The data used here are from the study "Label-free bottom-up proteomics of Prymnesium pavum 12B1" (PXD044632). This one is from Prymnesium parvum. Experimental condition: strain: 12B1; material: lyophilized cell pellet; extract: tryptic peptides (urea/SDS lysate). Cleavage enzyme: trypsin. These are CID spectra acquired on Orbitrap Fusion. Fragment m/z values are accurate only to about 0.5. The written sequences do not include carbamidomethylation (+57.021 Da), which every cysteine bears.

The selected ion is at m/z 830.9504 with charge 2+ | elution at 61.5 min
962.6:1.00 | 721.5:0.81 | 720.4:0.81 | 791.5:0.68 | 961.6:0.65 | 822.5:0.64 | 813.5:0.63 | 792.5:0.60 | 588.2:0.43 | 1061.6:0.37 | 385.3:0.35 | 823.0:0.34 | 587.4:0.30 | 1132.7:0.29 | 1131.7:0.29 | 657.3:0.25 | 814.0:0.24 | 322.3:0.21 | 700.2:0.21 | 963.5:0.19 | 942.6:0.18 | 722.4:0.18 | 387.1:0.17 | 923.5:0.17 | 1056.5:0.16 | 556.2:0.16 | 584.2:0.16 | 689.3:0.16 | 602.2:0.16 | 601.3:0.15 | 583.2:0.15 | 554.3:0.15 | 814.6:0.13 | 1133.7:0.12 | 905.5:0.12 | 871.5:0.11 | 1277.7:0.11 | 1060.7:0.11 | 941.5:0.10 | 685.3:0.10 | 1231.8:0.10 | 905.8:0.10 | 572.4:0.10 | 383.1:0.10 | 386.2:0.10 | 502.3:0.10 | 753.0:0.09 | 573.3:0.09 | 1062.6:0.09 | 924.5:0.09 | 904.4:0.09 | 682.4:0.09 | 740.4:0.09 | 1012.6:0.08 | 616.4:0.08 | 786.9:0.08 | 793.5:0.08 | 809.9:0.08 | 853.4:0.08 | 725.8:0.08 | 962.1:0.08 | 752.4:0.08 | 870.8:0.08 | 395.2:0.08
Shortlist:
#1 EATEVAVGLAPTHPIR (probable)
Formula: C73H121N21O23
Matched intensity: 28%
Cleavages seen: 7 of 15
Species: Prymnesium parvum
Order taken from the database: E1-V5, P11-H13, P14-R16
Matched peaks:
962.6:1.00 ? | 721.5:0.81 ? | 720.4:0.81 y6+ | 791.5:0.68 y7+ | 961.6:0.65 y9+ | 822.5:0.64 ? | 813.5:0.63 ? | 792.5:0.60 ? | 588.2:0.43 ? | 1061.6:0.37 ? | 385.3:0.35 y3+ | 823.0:0.34 ? | 587.4:0.30 ? | 1132.7:0.29 ? | 1131.7:0.29 y11+ | 657.3:0.25 ? | 814.0:0.24 ? | 322.3:0.21 ? | 700.2:0.21 b7+ | 963.5:0.19 ? | 942.6:0.18 ? | 722.4:0.18 ? | 387.1:0.17 ? | 923.5:0.17 b10-H2O+ | 1056.5:0.16 ? | 556.2:0.16 ? | 584.2:0.16 ? | 689.3:0.16 ? | 602.2:0.16 ? | 601.3:0.15 b6+ | 583.2:0.15 ? | 554.3:0.15 ? | 814.6:0.13 ? | 1133.7:0.12 ? | 905.5:0.12 ? | 871.5:0.11 ? | 1277.7:0.11 ? | 1060.7:0.11 y10+ | 941.5:0.10 b10+ | 685.3:0.10 ? | 1231.8:0.10 ? | 905.8:0.10 ? | 572.4:0.10 ? | 383.1:0.10 ? | 386.2:0.10 y3+ isotope | 502.3:0.10 a5+ | 753.0:0.09 ? | 573.3:0.09 ? | 1062.6:0.09 ? | 924.5:0.09 b10-H2O+ isotope | 904.4:0.09 y8+ | 682.4:0.09 b7-H2O+ | 740.4:0.09 ? | 1012.6:0.08 ? | 616.4:0.08 ? | 786.9:0.08 ? | 793.5:0.08 ? | 809.9:0.08 ? | 853.4:0.08 ? | 725.8:0.08 ? | 962.1:0.08 ? | 752.4:0.08 ? | 870.8:0.08 ? | 395.2:0.08 ?